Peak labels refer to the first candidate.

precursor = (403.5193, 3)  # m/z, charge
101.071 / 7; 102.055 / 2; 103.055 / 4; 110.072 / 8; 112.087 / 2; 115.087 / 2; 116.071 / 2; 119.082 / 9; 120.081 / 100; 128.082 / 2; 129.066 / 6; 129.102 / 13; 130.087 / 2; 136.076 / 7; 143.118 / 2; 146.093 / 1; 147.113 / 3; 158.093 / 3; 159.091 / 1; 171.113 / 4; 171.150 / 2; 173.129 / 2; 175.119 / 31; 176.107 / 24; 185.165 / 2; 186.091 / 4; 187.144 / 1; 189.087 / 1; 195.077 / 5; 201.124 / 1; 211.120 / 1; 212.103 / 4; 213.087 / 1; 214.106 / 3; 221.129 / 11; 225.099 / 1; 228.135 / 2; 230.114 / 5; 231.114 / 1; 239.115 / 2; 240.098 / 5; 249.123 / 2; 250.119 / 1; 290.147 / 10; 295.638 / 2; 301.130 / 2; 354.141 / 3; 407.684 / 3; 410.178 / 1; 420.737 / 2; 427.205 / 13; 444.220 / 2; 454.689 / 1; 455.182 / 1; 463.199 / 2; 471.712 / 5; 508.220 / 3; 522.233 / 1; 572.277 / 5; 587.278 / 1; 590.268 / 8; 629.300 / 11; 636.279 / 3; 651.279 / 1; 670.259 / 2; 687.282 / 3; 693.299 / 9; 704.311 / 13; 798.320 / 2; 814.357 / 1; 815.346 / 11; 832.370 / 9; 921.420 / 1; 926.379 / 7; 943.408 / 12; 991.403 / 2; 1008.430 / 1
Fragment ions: 175.12 is y1 +R | 290.15 is y2 +D | 427.21 is y3 +H | 214.11 is y3^2+ | 590.27 is y4 +Y | 295.64 is y4^2+ | 704.31 is y5 +N | 832.37 is y6 +Q | 249.12 is b2 +FT | 158.09 is y1-NH3 | 410.18 is y3-NH3 | 687.28 is y5-NH3 | 814.36 is y6-H2O | 815.35 is y6-NH3 | 407.68 is y6-H2O^2+ | 943.41 is y7-NH3 | 471.71 is y7-H2O^2+ | 522.23 is y8-H2O^2+ | 231.11 is b2-H2O | 221.13 is a2 | 212.10 is TQ-H2O internal | 230.11 is TQ internal | 301.13 is YH internal | 101.07 is imm Q | 110.07 is imm H | 112.09 is imm R-NH3 | 120.08 is imm F | 136.08 is imm Y
Potential peptides:
- FTQQNYHDR, confident, 99%
Mods: none | Calculated monoisotopic mass: 1207.5370 Da | Error: -0.8 ppm | Cleavages seen: 7 of 8 | Source protein: GTP-binding protein 4 (GTPBP4, Q9BZE4) | Species: Homo sapiens | Observed mass: 1207.536 Da

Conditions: The sample comes from Homo sapiens. The study maps chromatin-bound STAG1 (SA1) interaction partners in HCT116 cells with and without acute auxin-induced RAD21 (cohesin) degradation. SA1 immunoprecipitations from untreated, auxin-treated, control siRNA and SA1 siRNA cells, plus IgG mock pulldowns, were compared by label-free quantification in three biological replicates. Sample details: strain: HCT116 RAD21-mAID-mClover OsTIR1; material: chromatin-bound protein immunoprecipitate. Cleaved with trypsin. Which instrument? Q Exactive. Fragments with a clear isotope pattern were recalculated as singly charged ions.